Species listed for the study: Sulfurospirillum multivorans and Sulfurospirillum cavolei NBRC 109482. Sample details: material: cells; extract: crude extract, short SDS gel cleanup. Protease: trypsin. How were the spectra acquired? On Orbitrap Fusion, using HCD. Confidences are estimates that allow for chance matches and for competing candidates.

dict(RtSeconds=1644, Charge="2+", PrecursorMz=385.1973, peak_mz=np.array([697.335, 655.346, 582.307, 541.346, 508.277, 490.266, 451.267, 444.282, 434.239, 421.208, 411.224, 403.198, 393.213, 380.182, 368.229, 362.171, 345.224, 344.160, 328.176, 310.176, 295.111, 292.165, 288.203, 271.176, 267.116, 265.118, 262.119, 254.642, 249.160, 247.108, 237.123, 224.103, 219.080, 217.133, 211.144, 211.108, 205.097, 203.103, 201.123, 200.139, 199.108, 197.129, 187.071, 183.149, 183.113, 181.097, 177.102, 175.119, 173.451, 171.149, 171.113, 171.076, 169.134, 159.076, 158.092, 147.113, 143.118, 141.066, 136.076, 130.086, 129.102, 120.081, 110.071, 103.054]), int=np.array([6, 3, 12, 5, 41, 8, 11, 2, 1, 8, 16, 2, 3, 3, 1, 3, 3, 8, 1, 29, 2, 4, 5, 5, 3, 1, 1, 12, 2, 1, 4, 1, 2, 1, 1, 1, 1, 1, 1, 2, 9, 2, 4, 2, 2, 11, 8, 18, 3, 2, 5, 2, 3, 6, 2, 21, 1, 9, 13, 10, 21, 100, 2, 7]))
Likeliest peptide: GGFPTYK
ID confidence: very high, 99%
Competing matches: none in contention
Modified residues: none
Formula: C37H52N8O10
Calculated monoisotopic mass: 768.3806 Da
Precursor mass error: -0.8 ppm
Matched intensity: 70%
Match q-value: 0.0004
Protein's organism: Sulfurospirillum multivorans
Order not fixed by the main ion series: none
Labelled peaks: 120.081 imm. F, 129.102 y1-H2O, 130.086 y1-NH3, 136.076 imm. Y, 147.113 y1, 171.113 int PT-CO, 177.102 int GF-CO, 181.097 int PT-H2O, 199.108 int PT, 205.097 int GF, 237.123 int TY-CO, 247.108 int TY-H2O, 254.642 y4++, 262.119 b3, 265.118 int TY, 292.165 y2-H2O, 310.176 y2, 328.176 y5++, 344.160 int PTY-H2O, 362.171 int PTY, 393.213 y3-H2O, 403.198 int GFPT, 411.224 y3, 490.266 y4-H2O, 508.277 y4, 655.346 y5